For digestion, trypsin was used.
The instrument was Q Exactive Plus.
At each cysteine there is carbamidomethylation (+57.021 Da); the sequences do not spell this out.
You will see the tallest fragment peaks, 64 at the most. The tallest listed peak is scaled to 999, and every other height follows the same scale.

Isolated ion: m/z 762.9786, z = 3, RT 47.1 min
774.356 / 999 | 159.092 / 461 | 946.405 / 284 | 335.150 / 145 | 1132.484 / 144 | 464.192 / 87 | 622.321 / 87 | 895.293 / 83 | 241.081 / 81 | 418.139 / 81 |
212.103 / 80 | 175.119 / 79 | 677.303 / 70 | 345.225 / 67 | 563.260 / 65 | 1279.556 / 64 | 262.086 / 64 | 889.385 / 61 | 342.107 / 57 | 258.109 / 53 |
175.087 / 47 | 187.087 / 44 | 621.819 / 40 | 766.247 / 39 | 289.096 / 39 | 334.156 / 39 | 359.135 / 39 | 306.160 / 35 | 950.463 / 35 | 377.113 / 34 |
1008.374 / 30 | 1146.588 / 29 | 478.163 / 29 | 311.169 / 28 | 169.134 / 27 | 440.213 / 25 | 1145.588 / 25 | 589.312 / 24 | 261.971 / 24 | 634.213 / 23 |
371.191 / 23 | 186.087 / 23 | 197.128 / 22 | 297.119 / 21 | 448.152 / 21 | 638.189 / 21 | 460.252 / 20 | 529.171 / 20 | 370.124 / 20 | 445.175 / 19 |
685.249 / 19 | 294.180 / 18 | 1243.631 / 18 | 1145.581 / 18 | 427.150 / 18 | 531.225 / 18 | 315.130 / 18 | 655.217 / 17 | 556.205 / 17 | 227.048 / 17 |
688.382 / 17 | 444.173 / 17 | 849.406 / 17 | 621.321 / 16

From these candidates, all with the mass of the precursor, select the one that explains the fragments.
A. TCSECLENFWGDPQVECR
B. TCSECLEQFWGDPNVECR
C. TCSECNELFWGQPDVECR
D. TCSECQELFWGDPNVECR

Option D.

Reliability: 0.99
What each peak is:
* 159.09 = immonium W
* 175.12 = y(1)
* 212.10 = PN internal
* 258.11 = QE internal
* 262.09 = b(2)
* 289.10 = CQ internal
* 306.16 = FW-CO internal
* 311.17 = PNV internal
* 334.16 = FW internal
* 335.15 = y(2)
* 359.14 = WGD internal
* 371.19 = QEL internal
* 377.11 = CSE internal
* 418.14 = ECQ internal
* 440.21 = PNVE internal
* 464.19 = y(3)
* 478.16 = b(4)
* 531.23 = CQEL internal
* 563.26 = y(4)
* 638.19 = b(5)
* 677.30 = y(5)
* 766.25 = b(6)
* 774.36 = y(6)
* 889.39 = y(7)
* 895.29 = b(7)
* 946.41 = y(8)
* 1008.37 = b(8)
* 1132.48 = y(9)
* 1279.56 = y(10)